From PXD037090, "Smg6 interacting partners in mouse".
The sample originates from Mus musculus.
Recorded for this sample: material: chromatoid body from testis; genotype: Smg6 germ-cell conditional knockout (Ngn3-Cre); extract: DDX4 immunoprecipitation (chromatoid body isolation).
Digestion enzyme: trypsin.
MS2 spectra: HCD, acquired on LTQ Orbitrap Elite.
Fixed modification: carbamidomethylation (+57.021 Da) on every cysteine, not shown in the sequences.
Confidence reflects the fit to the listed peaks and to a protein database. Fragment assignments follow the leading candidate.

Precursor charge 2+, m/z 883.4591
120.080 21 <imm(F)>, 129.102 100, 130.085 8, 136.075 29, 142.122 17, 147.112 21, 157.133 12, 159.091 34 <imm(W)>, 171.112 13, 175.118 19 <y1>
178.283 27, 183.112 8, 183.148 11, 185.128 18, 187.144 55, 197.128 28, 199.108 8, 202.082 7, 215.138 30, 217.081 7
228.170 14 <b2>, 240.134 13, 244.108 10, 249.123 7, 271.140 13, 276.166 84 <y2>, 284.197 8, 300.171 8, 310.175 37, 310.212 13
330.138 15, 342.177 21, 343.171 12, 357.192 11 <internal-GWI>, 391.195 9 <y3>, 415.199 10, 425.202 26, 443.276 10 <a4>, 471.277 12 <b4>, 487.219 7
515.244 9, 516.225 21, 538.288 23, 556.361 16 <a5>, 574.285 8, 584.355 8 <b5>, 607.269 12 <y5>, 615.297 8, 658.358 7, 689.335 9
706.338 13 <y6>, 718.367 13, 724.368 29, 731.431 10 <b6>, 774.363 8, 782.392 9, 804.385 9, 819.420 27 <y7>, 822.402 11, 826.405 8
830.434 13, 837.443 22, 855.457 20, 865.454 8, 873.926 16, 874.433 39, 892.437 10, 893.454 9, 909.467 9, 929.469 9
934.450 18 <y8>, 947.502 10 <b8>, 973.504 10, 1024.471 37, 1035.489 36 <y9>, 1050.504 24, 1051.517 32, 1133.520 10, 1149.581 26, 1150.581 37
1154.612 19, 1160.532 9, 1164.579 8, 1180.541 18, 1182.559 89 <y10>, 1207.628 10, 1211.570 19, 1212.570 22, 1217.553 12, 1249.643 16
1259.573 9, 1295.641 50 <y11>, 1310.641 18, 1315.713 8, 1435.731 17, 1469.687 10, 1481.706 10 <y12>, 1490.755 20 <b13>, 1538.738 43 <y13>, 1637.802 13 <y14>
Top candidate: KVGWIFTDLVSEDTR
Certainty: almost certain, 99%
Mods: none
Formula: C80H124N20O25
Intensity explained: 31%
Protein's organism: Mus musculus
Residues whose order the peaks leave open: S11-E12